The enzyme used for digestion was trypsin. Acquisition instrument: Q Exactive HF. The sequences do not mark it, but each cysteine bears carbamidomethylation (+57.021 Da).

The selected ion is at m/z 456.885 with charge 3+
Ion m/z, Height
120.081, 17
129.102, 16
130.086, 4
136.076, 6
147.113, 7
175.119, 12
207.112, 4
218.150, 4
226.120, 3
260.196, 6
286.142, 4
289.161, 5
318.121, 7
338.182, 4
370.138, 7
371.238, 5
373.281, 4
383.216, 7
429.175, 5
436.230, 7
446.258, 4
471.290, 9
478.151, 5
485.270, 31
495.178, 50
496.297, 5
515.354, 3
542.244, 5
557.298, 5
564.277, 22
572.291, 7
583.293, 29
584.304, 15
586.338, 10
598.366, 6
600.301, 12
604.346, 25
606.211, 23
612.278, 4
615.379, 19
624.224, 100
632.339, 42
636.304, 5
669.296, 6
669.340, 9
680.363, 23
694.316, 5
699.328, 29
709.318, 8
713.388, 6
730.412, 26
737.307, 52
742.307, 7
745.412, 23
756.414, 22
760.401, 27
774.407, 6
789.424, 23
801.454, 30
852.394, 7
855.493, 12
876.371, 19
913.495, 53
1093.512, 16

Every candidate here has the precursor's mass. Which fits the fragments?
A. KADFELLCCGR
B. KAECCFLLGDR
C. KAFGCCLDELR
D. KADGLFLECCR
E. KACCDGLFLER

Answer: D
Matched b and y ions per candidate: 1 for A, 1 for B, 1 for C, 6 for D and 2 for E.

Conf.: high
Fragment ions: F immonium = 120.081 | y1 = 175.119 | DGL internal = 286.142 | y2-NH3 = 318.121 | y3-NH3 = 478.151 | b5 = 485.270 | y3 = 495.178 | a6 = 604.346 | y4-H2O = 606.211 | y4 = 624.224 | b6 = 632.339 | y5 = 737.307